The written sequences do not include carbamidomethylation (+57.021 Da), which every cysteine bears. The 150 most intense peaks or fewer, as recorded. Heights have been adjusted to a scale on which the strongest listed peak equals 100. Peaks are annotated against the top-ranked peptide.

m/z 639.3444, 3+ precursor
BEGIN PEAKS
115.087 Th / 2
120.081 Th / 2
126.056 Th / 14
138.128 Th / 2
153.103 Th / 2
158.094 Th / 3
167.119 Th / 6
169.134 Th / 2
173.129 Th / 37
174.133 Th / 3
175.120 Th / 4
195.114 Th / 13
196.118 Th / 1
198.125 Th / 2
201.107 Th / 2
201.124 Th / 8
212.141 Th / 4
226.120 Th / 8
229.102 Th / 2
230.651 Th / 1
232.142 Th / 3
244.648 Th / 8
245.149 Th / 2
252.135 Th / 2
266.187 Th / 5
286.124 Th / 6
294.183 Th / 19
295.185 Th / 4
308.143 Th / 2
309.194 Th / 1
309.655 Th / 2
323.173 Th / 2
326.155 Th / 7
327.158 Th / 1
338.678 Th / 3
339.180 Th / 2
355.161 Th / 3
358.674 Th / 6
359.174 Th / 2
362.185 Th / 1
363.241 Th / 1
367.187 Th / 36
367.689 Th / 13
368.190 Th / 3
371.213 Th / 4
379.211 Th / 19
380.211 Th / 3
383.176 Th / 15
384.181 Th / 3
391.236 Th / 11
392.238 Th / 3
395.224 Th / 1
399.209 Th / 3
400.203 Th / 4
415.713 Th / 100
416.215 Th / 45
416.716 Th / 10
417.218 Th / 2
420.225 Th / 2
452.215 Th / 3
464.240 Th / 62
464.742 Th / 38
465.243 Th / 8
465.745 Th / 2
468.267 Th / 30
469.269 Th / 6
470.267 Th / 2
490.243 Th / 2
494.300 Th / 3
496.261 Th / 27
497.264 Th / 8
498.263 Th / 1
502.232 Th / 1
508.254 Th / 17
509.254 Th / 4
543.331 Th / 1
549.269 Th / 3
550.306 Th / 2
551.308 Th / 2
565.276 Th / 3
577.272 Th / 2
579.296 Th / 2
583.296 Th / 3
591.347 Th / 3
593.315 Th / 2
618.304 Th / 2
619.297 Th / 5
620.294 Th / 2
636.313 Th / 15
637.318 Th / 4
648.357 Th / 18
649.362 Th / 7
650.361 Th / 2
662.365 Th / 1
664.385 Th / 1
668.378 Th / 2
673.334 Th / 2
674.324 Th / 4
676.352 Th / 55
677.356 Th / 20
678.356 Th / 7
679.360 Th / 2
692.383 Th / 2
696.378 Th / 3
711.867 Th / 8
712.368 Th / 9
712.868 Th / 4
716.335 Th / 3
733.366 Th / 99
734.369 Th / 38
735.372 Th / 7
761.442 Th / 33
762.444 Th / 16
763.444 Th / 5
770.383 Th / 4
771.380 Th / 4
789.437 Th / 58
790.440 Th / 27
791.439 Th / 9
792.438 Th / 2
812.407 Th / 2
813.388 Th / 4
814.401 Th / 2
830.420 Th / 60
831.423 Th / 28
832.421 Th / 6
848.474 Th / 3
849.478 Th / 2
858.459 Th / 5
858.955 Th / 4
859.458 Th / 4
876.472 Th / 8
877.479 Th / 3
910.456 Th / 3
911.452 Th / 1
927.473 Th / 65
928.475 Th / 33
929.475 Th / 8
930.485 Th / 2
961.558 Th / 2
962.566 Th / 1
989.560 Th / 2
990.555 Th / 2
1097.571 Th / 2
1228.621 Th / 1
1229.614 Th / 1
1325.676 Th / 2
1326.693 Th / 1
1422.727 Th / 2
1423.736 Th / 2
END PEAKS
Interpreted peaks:
415.713: y7^2
733.366: y6
927.473: y8
464.240: y8^2
830.420: y7
416.215: y7^2 isotope
464.742: y8^2 isotope
734.369: y6 isotope
173.129: a2
367.187: y6^2
928.475: y8 isotope
831.423: y7 isotope
496.261: int. PPMGL
294.183: int. PPV
379.211: y3
508.254: y4
636.313: y5
383.176: int. PPMG
367.689: y6^2 isotope
195.114: int. PP
391.236: int. PPVP
416.716: y7^2 2nd isotope
712.368: y13^2 isotope
929.475: y8 2nd isotope
711.867: y13^2
876.472: b9
226.120: int. PQ
465.243: y8^2 2nd isotope
497.264: int. PPMGL isotope
201.124: b2
735.372: y6 2nd isotope
326.155: int. PPM
286.124: int. PMG
358.674: y6-17^2
167.119: int. PP-28
832.421: y7 2nd isotope
858.459: y16^2
509.254: y4 isotope
858.955: y16^2 isotope
712.868: y13^2 2nd isotope
175.120: y1
295.185: int. PPV isotope
637.318: y5 isotope
859.458: y16^2 2nd isotope
813.388: y7-17
355.161: int. PQE
232.142: y2
452.215: int. PPQE
384.181: int. PPMG isotope
877.479: b9 isotope
399.209: int. PMGL
174.133: a2 isotope
392.238: int. PPVP isotope
368.190: y6^2 2nd isotope
158.094: y1-17
591.347: b6
848.474: a9
494.300: b5
380.211: y3 isotope
549.269: int. PPPQE
716.335: y6-17
1097.571: y10
229.102: int. PM
309.655: y5-18^2
812.407: y7-18
420.225: int. PPPQ
323.173: int. PPQ
989.560: b10
465.745: y8^2 3rd isotope
990.555: b10 isotope
849.478: a9 isotope
961.558: a10
618.304: y5-18
1422.727: y13
1423.736: y13 isotope
1325.676: y12
417.218: y7^2 3rd isotope
490.243: y4-18
198.125: int. PQ-28
201.107: int. PM-28
593.315: int. PPMGLP
930.485: y8 3rd isotope
579.296: int. PVPPMG
359.174: y6-17^2 isotope
120.081: imm F
502.232: int. PQEF
962.566: a10 isotope
1229.614: y11 isotope
498.263: int. PPMGL 2nd isotope
196.118: int. PP isotope
327.158: int. PPM isotope
362.185: y3-17
1228.621: y11
Rank 1: SLPPVPPMGLPPPQEFGR
Match confidence: high, 99%
Alternative assignments: none
Monoisotopic mass: 1915.0026 Da
Precursor mass error: +4.6 ppm
Share of listed intensity explained: 72%
Protein: TBC1 domain family member 25 (TBC1D25, Q3MII6)
Residues: 596-613
Taxon: Homo sapiens
Order taken from the database: S1-L2, P3-V5

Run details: The material is from Homo sapiens. Proteins were proteolysed with trypsin. Fragmentation = HCD.